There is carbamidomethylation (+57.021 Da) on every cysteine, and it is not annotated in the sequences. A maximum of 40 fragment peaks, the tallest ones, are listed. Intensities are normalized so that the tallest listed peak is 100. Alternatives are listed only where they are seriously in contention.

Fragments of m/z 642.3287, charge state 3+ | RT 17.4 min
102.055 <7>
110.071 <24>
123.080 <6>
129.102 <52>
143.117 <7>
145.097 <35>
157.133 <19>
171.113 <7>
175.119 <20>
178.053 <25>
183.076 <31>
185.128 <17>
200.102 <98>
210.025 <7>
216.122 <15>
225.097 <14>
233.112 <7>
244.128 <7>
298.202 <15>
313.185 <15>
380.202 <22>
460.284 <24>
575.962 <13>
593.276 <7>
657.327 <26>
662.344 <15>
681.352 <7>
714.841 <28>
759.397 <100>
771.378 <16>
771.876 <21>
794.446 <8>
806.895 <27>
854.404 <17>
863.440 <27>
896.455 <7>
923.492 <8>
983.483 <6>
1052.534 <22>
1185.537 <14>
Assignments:
| m/z | ion |
|---|---|
| 175.12 | y1 |
| 460.28 | y4 |
| 662.34 | y6 |
| 759.40 | y7 |
| 380.20 | y7++ |
| 896.46 | y8 |
| 983.48 | y9 |
| 1185.54 | y11 |
| 593.28 | y11++ |
| 657.33 | y12++ |
| 714.84 | y13++ |
| 771.38 | y14++ |
| 806.90 | y15++ |
| 863.44 | y16++ |
| 575.96 | y16+++ |
| 200.10 | b2 |
| 313.19 | b3 |
| 183.08 | b2-NH3 |
| 157.13 | int(LA-CO) |
| 185.13 | int(LA) |
| 225.10 | int(SH) |
| 244.13 | int(DK) |
| 110.07 | imm H |
| 771.88 | y14++ iso1 |
Best match: AQLALDKSDSHPSDALTR
How sure: very strong
Modifications: none; Chemical formula: C80H133N25O30; Calculated mass: 1923.9650 Da; Precursor error: -0.4 ppm; Matched intensity: 71%; Species: Homo sapiens; Residues the ladder does not order: A1-Q2, S8-D9, S13-D14, A15-T17

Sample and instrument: Material from Homo sapiens was analysed. The sample: material: ejaculated spermatozoa. These are HCD spectra.